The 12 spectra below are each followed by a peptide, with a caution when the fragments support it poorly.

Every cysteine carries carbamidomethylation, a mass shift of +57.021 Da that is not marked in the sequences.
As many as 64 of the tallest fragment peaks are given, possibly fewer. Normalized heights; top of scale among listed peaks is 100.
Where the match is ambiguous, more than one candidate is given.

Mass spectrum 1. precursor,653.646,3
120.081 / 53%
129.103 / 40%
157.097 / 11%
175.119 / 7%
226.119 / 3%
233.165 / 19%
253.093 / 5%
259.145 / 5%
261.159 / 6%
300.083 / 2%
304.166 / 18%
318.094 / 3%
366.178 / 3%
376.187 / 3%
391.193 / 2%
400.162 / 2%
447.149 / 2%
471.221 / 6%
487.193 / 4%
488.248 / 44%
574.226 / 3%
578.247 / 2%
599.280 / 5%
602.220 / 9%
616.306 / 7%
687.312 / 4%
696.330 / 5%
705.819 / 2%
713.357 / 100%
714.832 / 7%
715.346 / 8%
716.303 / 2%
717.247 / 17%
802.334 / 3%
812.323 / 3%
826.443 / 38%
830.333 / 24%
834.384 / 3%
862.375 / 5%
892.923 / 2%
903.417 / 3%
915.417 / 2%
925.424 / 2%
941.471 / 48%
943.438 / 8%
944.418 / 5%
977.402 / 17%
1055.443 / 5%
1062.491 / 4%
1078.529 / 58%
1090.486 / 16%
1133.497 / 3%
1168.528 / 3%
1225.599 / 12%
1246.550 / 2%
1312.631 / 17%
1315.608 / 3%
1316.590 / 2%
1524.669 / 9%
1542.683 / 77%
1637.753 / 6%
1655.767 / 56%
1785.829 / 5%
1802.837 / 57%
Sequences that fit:
1. GVFLDDSFHDLPQPSER (prob. 0.99)
Modifications: none
Theoretical neutral mass: 1957.9170 Da
Observed mass: 1957.916 Da
What each peak is:
120.081 → immonium F
129.103 → a2
157.097 → b2
175.119 → y1
226.119 → internal-PQ
233.165 → internal-FL-CO
253.093 → internal-HD
261.159 → internal-FL
300.083 → internal-DDS-H2O
304.166 → b3
318.094 → internal-DDS
366.178 → internal-HDL
376.187 → internal-FLD
391.193 → y3
400.162 → internal-FHD
471.221 → y4-NH3
487.193 → internal-DSFH
488.248 → y4
599.280 → y5-NH3
616.306 → y5
696.330 → y6-NH3
705.819 → y12-NH3++
713.357 → y6
826.443 → y7
941.471 → y8
1078.529 → y9
1133.497 → b10
1225.599 → y10
1312.631 → y11
1524.669 → y13-H2O
1542.683 → y13
1637.753 → b15-H2O
1655.767 → b15
1802.837 → y15

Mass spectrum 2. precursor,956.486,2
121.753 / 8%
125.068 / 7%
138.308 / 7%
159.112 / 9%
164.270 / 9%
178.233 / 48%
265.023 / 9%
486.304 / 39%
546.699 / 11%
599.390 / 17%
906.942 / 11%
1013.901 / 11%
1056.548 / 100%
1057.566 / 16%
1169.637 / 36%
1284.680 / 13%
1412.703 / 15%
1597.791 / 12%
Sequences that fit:
1. SVQANGADLPMNDIPTLR (prob. 0.90)
Modifications: none
Theoretical neutral mass: 1910.9520 Da
Observed mass: 1910.957 Da
What each peak is:
159.112 → a2
486.304 → y4
599.390 → y5
1056.548 → y9
1169.637 → y10
1284.680 → y11
1412.703 → y13
1597.791 → y15

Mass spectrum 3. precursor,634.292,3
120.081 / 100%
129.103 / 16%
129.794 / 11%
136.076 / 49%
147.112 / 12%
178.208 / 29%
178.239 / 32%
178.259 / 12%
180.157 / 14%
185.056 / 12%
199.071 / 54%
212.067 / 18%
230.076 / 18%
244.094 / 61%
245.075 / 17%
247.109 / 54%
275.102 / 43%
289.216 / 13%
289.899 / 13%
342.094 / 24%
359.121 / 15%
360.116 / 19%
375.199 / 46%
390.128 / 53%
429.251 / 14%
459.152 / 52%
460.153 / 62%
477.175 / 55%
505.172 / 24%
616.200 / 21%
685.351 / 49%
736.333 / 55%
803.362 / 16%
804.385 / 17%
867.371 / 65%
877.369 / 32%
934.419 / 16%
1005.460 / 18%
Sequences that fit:
1. VTQDQLFAMMDM[Oxidation]VNNK (prob. 0.85)
Modifications: oxidation on M12
Theoretical neutral mass: 1899.8529 Da
Observed mass: 1899.854 Da
What each peak is:
120.081 → immonium F
129.103 → y1-H2O
147.112 → y1
375.199 → y3
685.351 → b6
736.333 → y6
867.371 → y7
934.419 → y8-CH4SO

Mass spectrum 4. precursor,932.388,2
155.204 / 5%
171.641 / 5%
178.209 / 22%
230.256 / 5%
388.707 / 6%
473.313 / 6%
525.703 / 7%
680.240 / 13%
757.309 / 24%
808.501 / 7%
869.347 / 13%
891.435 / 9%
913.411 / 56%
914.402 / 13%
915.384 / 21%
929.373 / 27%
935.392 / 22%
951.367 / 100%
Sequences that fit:
1. TQLSSCNCGIYWM[Oxidation]EV (prob. 0.60)
Observed mass: 1862.761 Da
What each peak is:
913.411 → y7
951.367 → b8

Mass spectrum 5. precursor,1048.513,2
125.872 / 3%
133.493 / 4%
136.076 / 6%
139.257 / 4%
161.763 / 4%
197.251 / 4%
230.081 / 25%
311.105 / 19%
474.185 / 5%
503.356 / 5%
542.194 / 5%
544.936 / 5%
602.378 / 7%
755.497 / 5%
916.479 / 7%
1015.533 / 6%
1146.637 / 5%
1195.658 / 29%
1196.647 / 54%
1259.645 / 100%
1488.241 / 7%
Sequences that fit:
1. YM[Oxidation]SSGPVVPM[Oxidation]VWEGLNAVK (prob. 0.60)
Observed mass: 2095.011 Da
What each peak is:
136.076 → immonium Y
311.105 → b2
542.194 → b5
916.479 → y8
1259.645 → y11

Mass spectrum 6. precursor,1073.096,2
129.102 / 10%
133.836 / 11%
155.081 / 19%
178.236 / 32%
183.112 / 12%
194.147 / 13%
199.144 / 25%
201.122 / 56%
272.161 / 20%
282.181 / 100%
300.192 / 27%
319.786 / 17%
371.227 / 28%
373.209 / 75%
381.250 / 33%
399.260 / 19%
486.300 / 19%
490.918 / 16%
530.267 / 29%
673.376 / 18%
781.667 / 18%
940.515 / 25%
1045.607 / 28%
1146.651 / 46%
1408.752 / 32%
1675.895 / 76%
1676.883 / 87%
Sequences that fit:
1. VVTVAPGIFDTPLVSYLPEK (prob. 0.90)
Modifications: none
Theoretical neutral mass: 2144.1769 Da
Observed mass: 2144.177 Da
What each peak is:
129.102 → y1-H2O
155.081 → internal-PG
183.112 → internal-VT-H2O
199.144 → b2
201.122 → internal-VT
272.161 → internal-TVA
282.181 → b3-H2O
300.192 → b3
371.227 → internal-VTVA
373.209 → y3
381.250 → b4-H2O
399.260 → b4
1146.651 → y10
1675.895 → y15

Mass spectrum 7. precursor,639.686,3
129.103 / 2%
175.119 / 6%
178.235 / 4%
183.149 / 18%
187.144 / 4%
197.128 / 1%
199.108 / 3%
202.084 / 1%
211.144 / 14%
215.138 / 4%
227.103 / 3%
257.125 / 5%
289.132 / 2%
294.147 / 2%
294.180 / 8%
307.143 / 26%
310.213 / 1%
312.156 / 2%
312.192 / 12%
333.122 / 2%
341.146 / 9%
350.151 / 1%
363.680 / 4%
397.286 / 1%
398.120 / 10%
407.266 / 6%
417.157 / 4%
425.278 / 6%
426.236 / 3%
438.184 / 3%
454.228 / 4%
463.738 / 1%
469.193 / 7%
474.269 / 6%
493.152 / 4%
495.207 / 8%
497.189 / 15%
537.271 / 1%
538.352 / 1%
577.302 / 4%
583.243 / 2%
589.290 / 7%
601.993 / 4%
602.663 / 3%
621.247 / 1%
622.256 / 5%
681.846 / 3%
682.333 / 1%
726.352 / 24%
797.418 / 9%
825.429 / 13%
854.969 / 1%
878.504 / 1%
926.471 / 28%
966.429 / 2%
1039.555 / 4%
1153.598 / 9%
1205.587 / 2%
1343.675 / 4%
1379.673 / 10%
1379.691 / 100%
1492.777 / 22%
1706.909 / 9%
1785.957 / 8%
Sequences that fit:
1. LPLTLPENITVHDALDR (prob. 0.99)
Modifications: none
Theoretical neutral mass: 1916.0367 Da
Observed mass: 1916.036 Da
What each peak is:
175.119 → y1
183.149 → a2
187.144 → internal-LT-CO
197.128 → internal-LT-H2O
199.108 → internal-PE-CO
211.144 → b2
215.138 → internal-LT
227.103 → internal-PE
294.180 → internal-PLT-H2O
312.192 → internal-PLT
341.146 → internal-PEN
363.680 → y6++
407.266 → b4-H2O
425.278 → b4
454.228 → internal-LPEN
463.738 → y8++
474.269 → y4
577.302 → y10++
589.290 → y5
601.993 → y16+++
726.352 → y6
797.418 → y14++
825.429 → y7
878.504 → b8
926.471 → y8
1039.555 → y9
1153.598 → y10
1379.691 → y12
1492.777 → y13
1706.909 → y15
1785.957 → y16-H2O

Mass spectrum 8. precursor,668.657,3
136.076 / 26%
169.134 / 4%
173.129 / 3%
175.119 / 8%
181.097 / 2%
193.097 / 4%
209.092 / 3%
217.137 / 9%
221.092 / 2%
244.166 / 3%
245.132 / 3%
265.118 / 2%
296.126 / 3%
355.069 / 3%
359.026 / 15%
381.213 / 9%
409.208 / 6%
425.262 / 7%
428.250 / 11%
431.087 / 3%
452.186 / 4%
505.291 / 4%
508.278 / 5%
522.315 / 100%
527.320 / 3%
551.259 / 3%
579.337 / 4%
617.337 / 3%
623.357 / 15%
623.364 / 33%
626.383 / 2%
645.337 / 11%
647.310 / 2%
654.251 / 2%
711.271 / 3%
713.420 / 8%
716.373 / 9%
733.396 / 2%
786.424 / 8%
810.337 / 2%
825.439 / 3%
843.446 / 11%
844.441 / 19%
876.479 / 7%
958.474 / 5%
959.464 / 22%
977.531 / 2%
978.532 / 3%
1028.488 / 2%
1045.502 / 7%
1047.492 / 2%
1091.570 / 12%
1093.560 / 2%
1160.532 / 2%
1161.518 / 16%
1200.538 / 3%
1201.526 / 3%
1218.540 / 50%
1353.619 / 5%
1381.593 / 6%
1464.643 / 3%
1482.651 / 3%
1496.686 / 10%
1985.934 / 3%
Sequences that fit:
1. [Gln->pyro-Glu]-QPSLVHAQDSDGYTPLHR (prob. 0.99)
Modifications: cyclisation to pyroglutamate on the N-terminus
Theoretical neutral mass: 2002.9497 Da
Observed mass: 2002.949 Da
What each peak is:
136.076 → immonium Y
175.119 → y1
181.097 → a2
193.097 → internal-GY-CO
209.092 → b2
221.092 → internal-GY
265.118 → internal-YT
296.126 → b3
381.213 → a4
409.208 → b4
425.262 → y3
452.186 → internal-HAQD
505.291 → y4-NH3
508.278 → b5
522.315 → y4
617.337 → a6
623.364 → y5
645.337 → b6
716.373 → b7
786.424 → y6
825.439 → y7-H2O
843.446 → y7
958.474 → y8
959.464 → b9
1028.488 → b10-H2O
1045.502 → y9
1160.532 → y10
1161.518 → b11
1200.538 → b12-H2O
1218.540 → b12
1381.593 → b13
1464.643 → b14-H2O
1482.651 → b14
1496.686 → y13

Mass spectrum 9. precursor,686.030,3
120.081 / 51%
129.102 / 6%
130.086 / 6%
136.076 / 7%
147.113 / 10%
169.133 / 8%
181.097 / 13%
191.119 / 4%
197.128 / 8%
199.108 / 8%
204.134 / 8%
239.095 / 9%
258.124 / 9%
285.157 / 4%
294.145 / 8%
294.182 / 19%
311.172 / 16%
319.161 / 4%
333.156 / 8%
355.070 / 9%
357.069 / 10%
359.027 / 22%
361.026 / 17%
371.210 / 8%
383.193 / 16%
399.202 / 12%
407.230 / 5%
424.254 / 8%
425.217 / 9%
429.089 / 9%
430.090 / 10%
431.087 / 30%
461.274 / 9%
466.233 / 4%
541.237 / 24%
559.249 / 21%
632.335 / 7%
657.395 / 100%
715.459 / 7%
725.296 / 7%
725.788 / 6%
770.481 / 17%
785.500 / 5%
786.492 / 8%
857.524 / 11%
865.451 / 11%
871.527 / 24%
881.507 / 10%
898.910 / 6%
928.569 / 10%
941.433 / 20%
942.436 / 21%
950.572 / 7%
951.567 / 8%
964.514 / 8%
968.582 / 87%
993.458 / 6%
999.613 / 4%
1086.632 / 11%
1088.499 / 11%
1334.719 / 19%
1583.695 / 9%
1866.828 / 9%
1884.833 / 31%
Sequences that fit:
1. EPAFNPVADFPTLPVNLSK (prob. 0.90)
Modifications: none
Theoretical neutral mass: 2055.0677 Da
Observed mass: 2055.068 Da
What each peak is:
120.081 → immonium F
129.102 → y1-H2O
130.086 → y1-NH3
147.113 → y1
169.133 → internal-PV-CO
197.128 → internal-PV
199.108 → a2
311.172 → internal-NPV
333.156 → internal-AFN
383.193 → internal-PVAD
424.254 → internal-LPVN
461.274 → y4
541.237 → b5-H2O
559.249 → b5
657.395 → y6
770.481 → y7
871.527 → y8
941.433 → b9
942.436 → b9 13C
950.572 → y9-H2O
951.567 → y9-NH3
968.582 → y9
1088.499 → b10

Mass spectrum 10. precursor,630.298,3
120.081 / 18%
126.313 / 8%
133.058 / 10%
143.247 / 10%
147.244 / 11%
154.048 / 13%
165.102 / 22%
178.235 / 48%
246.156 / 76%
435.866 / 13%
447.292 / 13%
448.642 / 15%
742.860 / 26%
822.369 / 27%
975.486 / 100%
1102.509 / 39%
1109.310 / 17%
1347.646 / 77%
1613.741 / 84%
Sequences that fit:
1. FQEHGLSDSREELDAR (prob. 0.90)
Modifications: none
Theoretical neutral mass: 1887.8711 Da
Observed mass: 1887.872 Da
What each peak is:
120.081 → immonium F
246.156 → y2
742.860 → y13++
822.369 → b14++
975.486 → y8
1347.646 → y12
1613.741 → y14

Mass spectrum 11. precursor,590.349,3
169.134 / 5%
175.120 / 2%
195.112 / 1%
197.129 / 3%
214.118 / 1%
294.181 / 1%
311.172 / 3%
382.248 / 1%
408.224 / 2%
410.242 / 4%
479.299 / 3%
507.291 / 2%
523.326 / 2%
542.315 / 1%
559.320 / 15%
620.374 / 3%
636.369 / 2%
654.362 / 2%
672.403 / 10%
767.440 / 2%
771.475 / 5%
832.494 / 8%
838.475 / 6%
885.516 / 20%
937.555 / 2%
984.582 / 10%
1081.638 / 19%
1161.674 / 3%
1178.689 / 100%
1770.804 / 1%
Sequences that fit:
1. ESRPAILAVPVAIAAYK (prob. 0.90)
Modifications: none
Theoretical neutral mass: 1768.0247 Da
Observed mass: 1768.025 Da
What each peak is:
636.369 → y6
654.362 → b6
767.440 → b7
832.494 → y8
838.475 → b8
937.555 → b9

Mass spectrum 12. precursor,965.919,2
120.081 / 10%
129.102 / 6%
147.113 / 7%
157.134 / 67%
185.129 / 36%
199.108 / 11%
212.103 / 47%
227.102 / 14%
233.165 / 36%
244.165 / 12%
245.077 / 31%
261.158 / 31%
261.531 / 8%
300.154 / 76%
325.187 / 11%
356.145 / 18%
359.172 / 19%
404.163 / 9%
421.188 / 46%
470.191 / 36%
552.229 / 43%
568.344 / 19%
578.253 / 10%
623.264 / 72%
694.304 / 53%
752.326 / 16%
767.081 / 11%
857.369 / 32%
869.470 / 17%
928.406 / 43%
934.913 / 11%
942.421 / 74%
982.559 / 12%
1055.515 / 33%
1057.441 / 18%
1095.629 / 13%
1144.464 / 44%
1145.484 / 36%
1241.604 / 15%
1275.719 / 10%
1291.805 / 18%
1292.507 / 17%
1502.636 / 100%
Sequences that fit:
1. AIDEPNFSEAYAAMCNK (prob. 0.99)
Modifications: only the fixed ones
Theoretical neutral mass: 1929.8237 Da
Observed mass: 1929.823 Da
What each peak is:
120.081 → immonium F
129.102 → y1-H2O
147.113 → y1
157.134 → a2
185.129 → b2
199.108 → internal-EP-CO
212.103 → internal-PN
227.102 → internal-EP
245.077 → internal-DE
261.158 → y2
300.154 → b3
359.172 → internal-PNF
404.163 → y3-NH3
421.188 → y3
552.229 → y4
623.264 → y5
694.304 → y6
857.369 → y7
928.406 → y8
1057.441 → y9
1144.464 → y10
1502.636 → y13

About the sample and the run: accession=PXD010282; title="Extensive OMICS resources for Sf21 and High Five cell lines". Species in the dataset: Spodoptera frugiperda and Trichoplusia ni. The digest was prepared with trypsin. The peak lists were processed by MaxQuant, which moves fragments of known charge to their 1+ m/z.